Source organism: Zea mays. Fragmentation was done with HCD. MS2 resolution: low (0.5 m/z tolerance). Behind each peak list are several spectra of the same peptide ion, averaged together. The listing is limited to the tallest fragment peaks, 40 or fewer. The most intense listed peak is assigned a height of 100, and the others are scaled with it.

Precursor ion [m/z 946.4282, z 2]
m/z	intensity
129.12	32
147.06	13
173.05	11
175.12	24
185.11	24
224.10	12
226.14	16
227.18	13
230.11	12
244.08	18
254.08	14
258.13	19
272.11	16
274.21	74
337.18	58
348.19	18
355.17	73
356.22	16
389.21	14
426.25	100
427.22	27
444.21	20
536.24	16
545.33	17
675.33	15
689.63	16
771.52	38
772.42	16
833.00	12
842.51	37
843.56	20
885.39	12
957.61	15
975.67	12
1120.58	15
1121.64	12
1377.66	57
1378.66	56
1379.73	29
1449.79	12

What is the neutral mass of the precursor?
The value is 1890.842 Da, the product of (m/z − 1.00728) and 2.

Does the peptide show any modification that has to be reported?
Yes, it has acetylation on the N-terminus and carbamidomethylation on C8.

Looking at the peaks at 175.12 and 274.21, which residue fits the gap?
Difference 99.09, in line with valine (V) (residue mass 99.07).

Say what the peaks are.
ion	m/z
y1 +R	175.12
y2 +V	274.21
y3 +D	389.21
y5 +GV	545.33
y7 +PE	771.52
y8 +A	842.51
y9 +D	957.61
y10 +Y	1120.58
y12 +PC[Carbamidomethyl]	1377.66
y12++	689.63
b2 +[Acetyl]-AA	185.11
b3 +S	272.11
b5 +TA	444.21
b3-H2O	254.08
b4-H2O	355.17
b5-H2O	426.25
a3	244.08
b4-H2O isotope	356.22
b5-H2O isotope	427.22
y8 isotope	843.56
y10 isotope	1121.64
y12 isotope	1378.66

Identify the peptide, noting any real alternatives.
[Acetyl]-AASTAAPC[Carbamidomethyl]YDAPEGVDVR
Conf.: almost certain

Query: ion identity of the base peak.
m/z 426.25 corresponds to b5-H2O, i.e. the first 5 residues (AASTA), charge 1+ after loss of water.

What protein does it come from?
Malate synthase, glyoxysomal (LIP, P49081), residues 2 to 19.